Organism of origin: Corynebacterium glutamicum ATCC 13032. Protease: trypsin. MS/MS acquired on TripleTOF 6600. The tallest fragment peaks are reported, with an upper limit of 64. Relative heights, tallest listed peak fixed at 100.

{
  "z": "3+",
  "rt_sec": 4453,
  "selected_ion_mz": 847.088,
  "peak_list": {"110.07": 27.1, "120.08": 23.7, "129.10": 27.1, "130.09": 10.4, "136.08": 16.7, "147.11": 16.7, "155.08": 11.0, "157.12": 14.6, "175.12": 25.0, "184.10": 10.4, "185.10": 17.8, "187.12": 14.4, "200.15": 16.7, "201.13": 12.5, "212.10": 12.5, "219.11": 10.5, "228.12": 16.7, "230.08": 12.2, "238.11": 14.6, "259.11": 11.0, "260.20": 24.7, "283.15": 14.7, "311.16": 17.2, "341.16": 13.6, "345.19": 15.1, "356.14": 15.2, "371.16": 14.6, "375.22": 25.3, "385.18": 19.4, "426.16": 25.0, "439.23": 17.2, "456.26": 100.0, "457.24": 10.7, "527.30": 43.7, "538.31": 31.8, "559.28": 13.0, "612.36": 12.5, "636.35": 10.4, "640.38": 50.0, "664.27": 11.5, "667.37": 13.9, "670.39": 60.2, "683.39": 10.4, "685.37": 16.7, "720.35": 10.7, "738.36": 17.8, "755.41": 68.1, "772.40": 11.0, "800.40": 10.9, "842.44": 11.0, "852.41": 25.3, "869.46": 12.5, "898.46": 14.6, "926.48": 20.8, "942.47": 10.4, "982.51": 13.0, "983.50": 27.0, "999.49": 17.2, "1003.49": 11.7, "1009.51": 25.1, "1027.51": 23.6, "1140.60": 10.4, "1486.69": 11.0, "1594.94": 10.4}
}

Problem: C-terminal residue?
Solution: Residue: lysine (K).

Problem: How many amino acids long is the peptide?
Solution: 23 residues long.

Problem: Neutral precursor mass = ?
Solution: Taking the proton mass 1.00728 off the m/z and then multiplying by 3 gives 2538.242 Da.

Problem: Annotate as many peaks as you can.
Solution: 147.11 = y(1) +K | 260.20 = y(2) +L | 685.37 = y(5) +FYD | 942.47 = y(8) +SGL | 456.26 = b(4) | 527.30 = b(5) +A | 640.38 = b(6) +L | 755.41 = b(7) +D | 869.46 = b(8) +N | 926.48 = b(9) +G | 1027.51 = b(10) +T | 1140.60 = b(11) +L | 130.09 = y(1)-NH3 | 439.23 = b(4)-NH3 | 852.41 = b(8)-NH3 | 1009.51 = b(10)-H2O | 200.15 = a(2) | 120.08 = immonium F | 136.08 = immonium Y

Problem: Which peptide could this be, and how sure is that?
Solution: RALDALDNGTLNDNNSGLFYDLK
Chance of being right: 99%

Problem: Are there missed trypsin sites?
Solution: The peptide has 1, after R1.

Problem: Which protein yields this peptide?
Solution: Alpha-1,4 glucan phosphorylase (Cgl1308, Q8NQW4), residues 707 to 729.

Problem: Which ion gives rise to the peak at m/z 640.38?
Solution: m/z 640.38 is due to b(6), that is, the first 6 residues (RALDAL), charge 1+.